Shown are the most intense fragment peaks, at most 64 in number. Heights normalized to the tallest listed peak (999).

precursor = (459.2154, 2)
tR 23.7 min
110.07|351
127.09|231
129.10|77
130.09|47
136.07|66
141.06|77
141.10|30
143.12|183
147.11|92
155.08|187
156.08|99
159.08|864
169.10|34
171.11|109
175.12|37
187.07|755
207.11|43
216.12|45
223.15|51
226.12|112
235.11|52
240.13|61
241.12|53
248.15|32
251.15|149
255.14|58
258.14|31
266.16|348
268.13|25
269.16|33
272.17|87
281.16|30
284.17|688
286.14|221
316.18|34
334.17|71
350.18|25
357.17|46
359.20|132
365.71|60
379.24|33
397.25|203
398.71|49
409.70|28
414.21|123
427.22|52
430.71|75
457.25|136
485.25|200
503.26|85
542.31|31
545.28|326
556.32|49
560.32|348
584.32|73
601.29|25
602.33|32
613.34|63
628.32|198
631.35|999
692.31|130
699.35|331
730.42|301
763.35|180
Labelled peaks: 175.12 is y1+, 272.17 is y2+, 359.20 is y3+, 545.28 is y4+, 692.31 is y5+, 763.35 is y6+, 430.71 is y7++, 155.08 is b2+, 226.12 is b3+, 255.14 is y2-NH3+, 628.32 is y5-CH4SO+, 699.35 is y6-CH4SO+, 398.71 is y7-CH4SO++, 127.09 is a2+, 427.22 is p-CH4SO++
Best hit: GPAM(+15.99)WSPR, firm
Molecular formula: C40H60N12O11S
Calculated mass: 916.4225 Da
Precursor mass error: -6.8 ppm
Backbone bonds with an ion: 7 of 7
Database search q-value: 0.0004
Protein's organism: Flavobacterium johnsoniae
Order taken from the database: none
Likely also present: DAVAYLHK/2 at m/z 458.74, with 147.11 is y1+, 187.07 is b2+, 284.17 is y2+, 286.14 is b3+, 357.17 is b4+, 397.25 is y3+, 560.32 is y4+, 631.35 is y5+, 730.42 is y6+

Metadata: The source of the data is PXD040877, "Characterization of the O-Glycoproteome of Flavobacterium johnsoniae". The sample material stems from Flavobacterium johnsoniae UW101. Digestion: trypsin. Acquisition was done on Orbitrap Fusion Lumos.